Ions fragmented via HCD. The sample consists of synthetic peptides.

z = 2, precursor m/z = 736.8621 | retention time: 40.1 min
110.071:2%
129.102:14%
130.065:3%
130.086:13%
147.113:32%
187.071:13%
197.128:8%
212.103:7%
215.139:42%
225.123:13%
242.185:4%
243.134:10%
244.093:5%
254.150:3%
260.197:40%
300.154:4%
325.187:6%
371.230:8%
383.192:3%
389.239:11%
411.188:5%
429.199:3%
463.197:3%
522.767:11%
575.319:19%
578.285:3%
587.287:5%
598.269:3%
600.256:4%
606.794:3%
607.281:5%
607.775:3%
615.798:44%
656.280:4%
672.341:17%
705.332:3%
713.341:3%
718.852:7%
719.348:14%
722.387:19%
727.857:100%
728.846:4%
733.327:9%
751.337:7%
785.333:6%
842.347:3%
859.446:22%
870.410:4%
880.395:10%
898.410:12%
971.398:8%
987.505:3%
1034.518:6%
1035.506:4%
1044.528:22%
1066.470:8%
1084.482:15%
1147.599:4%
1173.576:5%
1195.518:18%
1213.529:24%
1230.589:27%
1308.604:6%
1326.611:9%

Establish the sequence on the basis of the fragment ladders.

Given a precursor m/z of 736.8621 and a charge of 2+, the neutral mass equals 1471.710 Da.

y ladder (C-terminus first), start = water + proton (19.018):
y1 147.113: +128.095 = K
y2 260.197: +113.084 = L/I
y3 389.239: +129.042 = E
y4 575.319: +186.080 = W
y5 722.387: +147.068 = F
y6 859.446: +137.059 = H
y7 987.505: +128.059 = Q
y8 1044.528: +57.023 = G
y9 1173.576: +129.048 = E
y10 1230.589: +57.013 = G
Step from the last y ion to MH+: 242.13 = tentatively E + L/I, or K + N, order unknown

The b series goes from the N-terminus, and its starting value is a proton (1.007):
b2 243.134: +242.127 = tentatively E + L/I, or K + N, order unknown
b3 300.154: +57.020 = G
b4 429.199: +129.045 = E
b 751.337: +322.138 = residues left unassigned
b 898.410: +147.073 = F
b 1084.482: +186.072 = W
b 1213.529: +129.047 = E
b 1326.611: +113.082 = L/I
The gap from the last b ion to the whole peptide (MH+, less water) is 128.10, which corresponds to K

That gives [242.127 Da]GEGQHFWELK; these steps do not settle the rest. Each L may be isoleucine.

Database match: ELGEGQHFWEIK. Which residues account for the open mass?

Gap 242.127 -> EL (242.127)
The peptide's calculated mass is 1471.710 Da.

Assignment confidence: confident, 99%
Marked peaks: Imm-H at 110.07 | y1-H2O at 129.10 | y1-NH3 at 130.09 | y1 at 147.11 | int. GE at 187.07 | a2 at 215.14 | b2-H2O at 225.12 | y2-H2O at 242.19 | b2 at 243.13 | int. GEG at 244.09 | y2 at 260.20 | b3 at 300.15 | y3-H2O at 371.23 | y3 at 389.24 | b4-H2O at 411.19 | b4 at 429.20 | int. FWE at 463.20 | y8²⁺ at 522.77 | y4 at 575.32 | y9-H2O²⁺ at 578.29 | y9²⁺ at 587.29 | int. HFWE at 600.26 | y10-H2O²⁺ at 606.79 | y10-NH3²⁺ at 607.28 | y10²⁺ at 615.80 | y11²⁺ at 672.34 | y5 at 722.39 | parent-H2O²⁺ at 727.86 | b7-H2O at 733.33 | b7 at 751.34 | y6 at 859.45 | a8 at 870.41 | b8-H2O at 880.40 | b8 at 898.41 | y7 at 987.51 | y8 at 1044.53 | b9-H2O at 1066.47 | b9 at 1084.48 | y9 at 1173.58 | b10-H2O at 1195.52 | b10 at 1213.53 | y10 at 1230.59 | b11-H2O at 1308.60 | b11 at 1326.61